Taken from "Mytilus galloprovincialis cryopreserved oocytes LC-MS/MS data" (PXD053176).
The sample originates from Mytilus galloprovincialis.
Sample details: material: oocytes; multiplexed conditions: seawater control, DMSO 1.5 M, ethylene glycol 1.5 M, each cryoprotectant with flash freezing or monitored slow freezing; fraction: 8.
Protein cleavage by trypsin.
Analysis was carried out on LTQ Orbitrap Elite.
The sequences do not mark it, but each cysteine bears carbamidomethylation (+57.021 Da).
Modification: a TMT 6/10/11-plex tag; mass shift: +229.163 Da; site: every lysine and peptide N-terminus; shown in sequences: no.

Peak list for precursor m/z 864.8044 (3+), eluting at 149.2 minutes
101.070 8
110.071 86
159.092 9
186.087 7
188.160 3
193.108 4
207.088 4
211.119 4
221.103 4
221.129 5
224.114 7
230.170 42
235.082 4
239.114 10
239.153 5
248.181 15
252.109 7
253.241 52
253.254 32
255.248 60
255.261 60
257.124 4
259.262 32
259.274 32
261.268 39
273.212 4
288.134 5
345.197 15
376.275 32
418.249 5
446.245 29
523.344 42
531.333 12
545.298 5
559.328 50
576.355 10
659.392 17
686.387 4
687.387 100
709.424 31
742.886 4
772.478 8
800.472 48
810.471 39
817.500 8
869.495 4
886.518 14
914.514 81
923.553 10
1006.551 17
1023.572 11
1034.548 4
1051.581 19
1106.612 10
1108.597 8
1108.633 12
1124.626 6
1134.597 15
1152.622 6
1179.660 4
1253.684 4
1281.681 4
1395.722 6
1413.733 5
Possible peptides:
#1 DTIQLNHTFNAGQITWFK - 99%
Calculated monoisotopic mass: 2591.3902 Da; Intensity explained: 65%; Source protein: Aconitate hydratase, mitochondrial (MGAL_10B008954, A0A8B6CGZ3); Location: 752-769; Species: Mytilus galloprovincialis; Measured neutral mass: 2591.391 Da; Residues whose order the peaks leave open: F9-N10, G12-Q13
Fragment matches: 687.387 -> b4, 110.071 -> imm. H, 914.514 -> b6, 559.328 -> b3, 800.472 -> b5, 523.344 -> y2, 230.170 -> intact tag, 810.471 -> y4, 376.275 -> y1, 709.424 -> y3, 446.245 -> b2, 1051.581 -> b7, 659.392 -> a4, 345.197 -> b1, 886.518 -> a6, 531.333 -> a3, 1108.633 -> y7, 1023.572 -> a7, 239.114 -> int HT, 923.553 -> y5, 159.092 -> imm. W, 101.070 -> imm. Q, 772.478 -> a5, 252.109 -> int NH, 186.087 -> int NA, 224.114 -> int NH-CO, 1395.722 -> b10-H2O, 1124.626 -> a8, 1152.622 -> b8, 418.249 -> a2, 1413.733 -> b10, 288.134 -> int TW, 1034.548 -> b7-NH3, 221.103 -> int HT-H2O, 211.119 -> int HT-CO, 742.886 -> b11^2+, 1281.681 -> b9-H2O, 257.124 -> int AGQ